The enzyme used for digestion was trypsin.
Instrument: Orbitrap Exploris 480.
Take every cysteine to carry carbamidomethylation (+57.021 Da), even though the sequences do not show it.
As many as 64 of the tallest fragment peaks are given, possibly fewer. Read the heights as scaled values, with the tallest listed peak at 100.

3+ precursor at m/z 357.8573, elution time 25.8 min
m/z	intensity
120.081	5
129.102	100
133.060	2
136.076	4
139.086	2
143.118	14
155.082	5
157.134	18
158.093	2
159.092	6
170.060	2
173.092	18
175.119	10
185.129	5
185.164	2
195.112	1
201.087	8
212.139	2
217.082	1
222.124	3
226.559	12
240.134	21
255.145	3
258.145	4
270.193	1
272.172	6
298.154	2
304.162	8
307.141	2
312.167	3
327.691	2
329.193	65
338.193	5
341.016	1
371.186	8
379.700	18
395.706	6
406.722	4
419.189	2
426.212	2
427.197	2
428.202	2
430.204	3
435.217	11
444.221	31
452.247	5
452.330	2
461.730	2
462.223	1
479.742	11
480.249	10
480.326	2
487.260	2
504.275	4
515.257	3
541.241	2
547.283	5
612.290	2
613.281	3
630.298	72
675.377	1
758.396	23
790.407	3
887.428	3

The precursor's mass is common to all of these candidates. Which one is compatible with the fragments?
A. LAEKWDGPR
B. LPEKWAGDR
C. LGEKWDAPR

Which one? A, LAEKWDGPR. Looking at matched b and y ions, we get 9 for A, 2 for B and 3 for C.

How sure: 99%
Identified fragments: {"155.082": "GP internal", "157.134": "a2", "158.093": "y1-NH3", "159.092": "imm(W)", "173.092": "AE-CO internal", "175.119": "y1", "185.129": "b2", "201.087": "AE internal", "240.134": "EK-H2O internal", "255.145": "y2-NH3", "258.145": "EK internal", "272.172": "y2", "307.141": "y5-NH3^2", "312.167": "y3-NH3", "329.193": "y3", "371.186": "y6-NH3^2", "379.700": "y6^2", "426.212": "y4-H2O", "427.197": "y4-NH3", "435.217": "y7-H2O^2", "444.221": "y4", "479.742": "y8^2", "612.290": "y5-H2O", "630.298": "y5", "758.396": "y6"}